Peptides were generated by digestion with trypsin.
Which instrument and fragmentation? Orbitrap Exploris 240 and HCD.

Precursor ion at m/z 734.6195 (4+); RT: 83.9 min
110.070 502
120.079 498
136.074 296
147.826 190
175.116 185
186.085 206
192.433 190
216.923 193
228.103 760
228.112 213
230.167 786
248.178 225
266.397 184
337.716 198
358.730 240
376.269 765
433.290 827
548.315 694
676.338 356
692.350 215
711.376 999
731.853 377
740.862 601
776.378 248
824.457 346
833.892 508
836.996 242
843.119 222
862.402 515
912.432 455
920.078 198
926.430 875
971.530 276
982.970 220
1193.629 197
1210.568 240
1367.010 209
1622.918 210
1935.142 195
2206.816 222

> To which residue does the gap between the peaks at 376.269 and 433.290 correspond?
The separation is 57.021, consistent with glycine (G) at residue mass 57.021.

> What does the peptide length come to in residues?
Number of residues: 23.

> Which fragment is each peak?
{"376.269": "y1", "433.290": "y2", "548.315": "y3", "711.376": "y4", "824.457": "y5", "971.530": "y6", "676.338": "b4", "740.862": "b12(2+)", "776.378": "b13(2+)", "833.892": "b14(2+)", "862.402": "b15(2+)", "926.430": "b16(2+)", "982.970": "b17(2+)", "731.853": "b12-H2O(2+)", "186.085": "int(GQ)", "120.079": "imm. F", "136.074": "imm. Y", "230.167": "tag ion"}

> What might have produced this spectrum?
(+229.16)-FSPDGNRFATASADGQIFIYDGK(+229.16)
How sure: 99%